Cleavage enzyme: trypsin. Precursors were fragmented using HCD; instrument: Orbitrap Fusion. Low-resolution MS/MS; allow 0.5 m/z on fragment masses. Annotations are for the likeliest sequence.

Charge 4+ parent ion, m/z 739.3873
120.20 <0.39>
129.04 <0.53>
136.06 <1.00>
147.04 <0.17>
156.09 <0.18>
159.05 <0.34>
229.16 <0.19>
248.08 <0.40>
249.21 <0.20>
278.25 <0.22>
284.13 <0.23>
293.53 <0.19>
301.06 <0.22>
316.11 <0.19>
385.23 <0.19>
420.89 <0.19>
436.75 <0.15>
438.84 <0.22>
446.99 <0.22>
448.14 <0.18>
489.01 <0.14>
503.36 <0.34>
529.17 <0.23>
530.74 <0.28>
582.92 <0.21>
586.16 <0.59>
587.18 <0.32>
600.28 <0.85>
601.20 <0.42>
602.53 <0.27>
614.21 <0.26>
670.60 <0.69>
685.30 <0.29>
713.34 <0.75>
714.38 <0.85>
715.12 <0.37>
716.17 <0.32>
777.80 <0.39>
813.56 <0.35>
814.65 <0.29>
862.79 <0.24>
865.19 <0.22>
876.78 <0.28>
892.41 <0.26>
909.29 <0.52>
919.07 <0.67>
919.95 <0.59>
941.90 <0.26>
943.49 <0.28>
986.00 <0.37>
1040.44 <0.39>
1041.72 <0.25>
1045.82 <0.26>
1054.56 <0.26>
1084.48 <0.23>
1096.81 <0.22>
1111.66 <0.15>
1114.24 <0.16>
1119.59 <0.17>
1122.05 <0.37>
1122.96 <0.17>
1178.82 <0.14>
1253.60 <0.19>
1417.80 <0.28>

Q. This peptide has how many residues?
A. 24 residues in total.

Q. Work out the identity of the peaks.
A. 147.04 is y(1), 503.36 is y(4), 892.41 is y(7), 446.99 is y(7)^2, 1253.60 is y(10), 777.80 is y(12)^2, 919.07 is y(14)^2, 1040.44 is y(16)^2, 1122.05 is y(17)^2, 156.09 is b(3)^2, 529.17 is b(5), 600.28 is b(6), 301.06 is b(6)^2, 713.34 is b(7), 438.84 is b(8)^2, 909.29 is b(15)^2, 1096.81 is b(18)^2, 685.30 is a(7), 129.04 is a(1) or y(1)-18, 120.20 is immonium F, 136.06 is immonium Y, 159.05 is immonium W, 601.20 is b(6) iso1

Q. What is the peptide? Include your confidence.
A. RPGAFAIYLEPWHYDVFEFLDLKK [0.99]

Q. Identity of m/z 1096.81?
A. The signal at m/z 1096.81 corresponds to b(18)^2, namely the first 18 residues (RPGAFAIYLEPWHYDVFE), charge 2+.

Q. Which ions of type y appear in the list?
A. y1, y4, y7, y10, y12, y14, y16 and y17.